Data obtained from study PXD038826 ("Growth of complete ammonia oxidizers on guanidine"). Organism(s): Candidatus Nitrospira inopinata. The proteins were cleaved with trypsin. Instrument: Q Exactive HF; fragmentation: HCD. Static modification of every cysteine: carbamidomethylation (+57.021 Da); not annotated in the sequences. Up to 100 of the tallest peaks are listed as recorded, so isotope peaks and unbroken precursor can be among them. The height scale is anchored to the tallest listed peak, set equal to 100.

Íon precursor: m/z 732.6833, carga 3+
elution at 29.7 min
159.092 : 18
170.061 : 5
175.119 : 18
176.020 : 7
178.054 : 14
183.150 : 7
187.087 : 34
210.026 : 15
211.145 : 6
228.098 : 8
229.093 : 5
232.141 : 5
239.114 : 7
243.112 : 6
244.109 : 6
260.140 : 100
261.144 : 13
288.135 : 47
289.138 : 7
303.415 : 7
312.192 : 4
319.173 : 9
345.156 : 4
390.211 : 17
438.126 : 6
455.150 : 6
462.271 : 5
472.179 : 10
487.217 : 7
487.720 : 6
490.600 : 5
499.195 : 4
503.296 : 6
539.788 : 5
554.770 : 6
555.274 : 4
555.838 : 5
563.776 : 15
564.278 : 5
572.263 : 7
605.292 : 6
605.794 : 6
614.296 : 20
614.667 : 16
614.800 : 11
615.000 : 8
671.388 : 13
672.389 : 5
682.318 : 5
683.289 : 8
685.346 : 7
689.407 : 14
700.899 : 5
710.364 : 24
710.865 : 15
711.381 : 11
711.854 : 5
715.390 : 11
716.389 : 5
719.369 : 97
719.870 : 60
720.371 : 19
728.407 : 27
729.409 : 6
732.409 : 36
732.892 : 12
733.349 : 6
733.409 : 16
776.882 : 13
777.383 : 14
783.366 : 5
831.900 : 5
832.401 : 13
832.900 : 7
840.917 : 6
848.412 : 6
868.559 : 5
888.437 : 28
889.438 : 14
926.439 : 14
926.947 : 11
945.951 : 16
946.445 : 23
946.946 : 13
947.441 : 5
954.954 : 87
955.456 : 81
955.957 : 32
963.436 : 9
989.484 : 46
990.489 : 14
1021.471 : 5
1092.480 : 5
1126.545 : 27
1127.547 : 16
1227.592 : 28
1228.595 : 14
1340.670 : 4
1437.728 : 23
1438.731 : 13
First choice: TWGGNQDPITHTCGPALASGR [0.99]
PTMs: only the fixed ones
Molecular formula: C92H142N30O31S
Matched intensity: 78%
Bonds covered: 17 of 20
Observed mass: 2195.028 Da
Labelled peaks:
- 260.140: a2
- 719.369: y14^2
- 954.954: y19^2
- 955.456: y19^2+i
- 719.870: y14^2+i
- 288.135: b2
- 989.484: y10
- 955.957: y19^2+2i
- 888.437: y9
- 1227.592: y12
- 1126.545: y11
- 728.407: y8
- 710.364: y14-18^2
- 946.445: y19-17^2
- 1437.728: y14
- 614.296: y12^2
- 720.371: y14^2+2i
- 159.092: Imm-W
- 175.119: y1
- 390.211: y4
- 945.951: y19-18^2
- 1127.547: y11+i
- 563.776: y11^2
- 710.865: y14-18^2+i
- 926.439: y18^2
- 1228.595: y12+i
- 777.383: y15^2+i
- 990.489: y10+i
- 889.438: y9+i
- 776.882: y15^2
- 946.946: y19-17^2+i
- 832.401: y16-17^2
- 1438.731: y14+i
- 671.388: y7
- 261.144: a2+i
- 614.800: y12^2+i
- 926.947: y18^2+i
- 711.381: y8-17
- 319.173: y3
- 832.900: y16-17^2+i
- 239.114: internal TH
- 183.150: internal PI-28
- 289.138: b2+i
- 503.296: y5
- 605.292: y12-18^2
- 244.109: internal WG
- 729.409: y8+i
- 211.145: internal PI
- 605.794: y12-18^2+i
- 554.770: y11-18^2
- 840.917: y16^2
- 831.900: y16-18^2
- 564.278: y11^2+i
- 229.093: internal GGN
- 232.141: y2
- 672.389: y7+i
- 947.441: y19-17^2+2i
- 345.156: b3
- 555.274: y11-18^2+i
- 499.195: b5-17
- 312.192: internal PIT
- 1340.670: y13